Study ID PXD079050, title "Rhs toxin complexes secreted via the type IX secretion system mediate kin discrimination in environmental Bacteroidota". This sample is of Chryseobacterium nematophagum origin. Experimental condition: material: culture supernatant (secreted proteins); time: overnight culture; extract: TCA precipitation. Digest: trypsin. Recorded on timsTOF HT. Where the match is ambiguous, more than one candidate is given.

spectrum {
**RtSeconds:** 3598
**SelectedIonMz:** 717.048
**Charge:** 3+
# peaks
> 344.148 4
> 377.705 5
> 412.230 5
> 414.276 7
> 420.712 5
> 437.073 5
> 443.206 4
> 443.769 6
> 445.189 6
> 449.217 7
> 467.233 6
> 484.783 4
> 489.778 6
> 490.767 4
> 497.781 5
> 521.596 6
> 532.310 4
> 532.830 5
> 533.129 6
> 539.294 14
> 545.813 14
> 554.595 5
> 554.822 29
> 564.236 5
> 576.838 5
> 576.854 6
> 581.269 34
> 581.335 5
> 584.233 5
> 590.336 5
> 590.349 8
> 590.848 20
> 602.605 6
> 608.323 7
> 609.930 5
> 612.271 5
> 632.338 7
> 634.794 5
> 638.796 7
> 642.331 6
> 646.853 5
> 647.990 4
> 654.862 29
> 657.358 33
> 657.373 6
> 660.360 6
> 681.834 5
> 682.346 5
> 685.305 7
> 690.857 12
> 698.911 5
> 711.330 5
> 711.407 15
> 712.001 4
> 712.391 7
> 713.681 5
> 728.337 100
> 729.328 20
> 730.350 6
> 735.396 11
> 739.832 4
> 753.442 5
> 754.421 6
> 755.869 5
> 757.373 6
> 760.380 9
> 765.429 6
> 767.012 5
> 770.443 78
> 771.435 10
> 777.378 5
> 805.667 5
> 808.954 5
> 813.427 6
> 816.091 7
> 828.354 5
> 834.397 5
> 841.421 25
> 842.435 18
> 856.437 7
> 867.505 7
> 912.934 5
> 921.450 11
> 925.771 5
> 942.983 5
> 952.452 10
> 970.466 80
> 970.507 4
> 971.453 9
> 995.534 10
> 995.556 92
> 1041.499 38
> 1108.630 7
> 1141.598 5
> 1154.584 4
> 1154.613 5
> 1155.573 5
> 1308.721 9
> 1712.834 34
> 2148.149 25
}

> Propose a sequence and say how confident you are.
KATLQDLPQLAELFDQYR, 99%

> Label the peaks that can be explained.
414.276: b4, 449.217: y3-NH3, 545.813: b10-H2O^2, 554.822: b10^2, 564.236: y4-NH3, 581.269: y4, 581.335: b11-H2O^2, 590.336: b11^2, 654.862: b12^2, 657.358: b6, 681.834: y11-NH3^2, 711.407: b13^2, 728.337: y5, 770.443: b7, 841.421: y6, 867.505: b8, 952.452: y7-H2O, 970.466: y7, 995.556: b9, 1041.499: y8, 1108.630: b10, 1154.584: y9, 1308.721: b12

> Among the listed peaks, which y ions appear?
y4, y5, y6, y7, y8 and y9.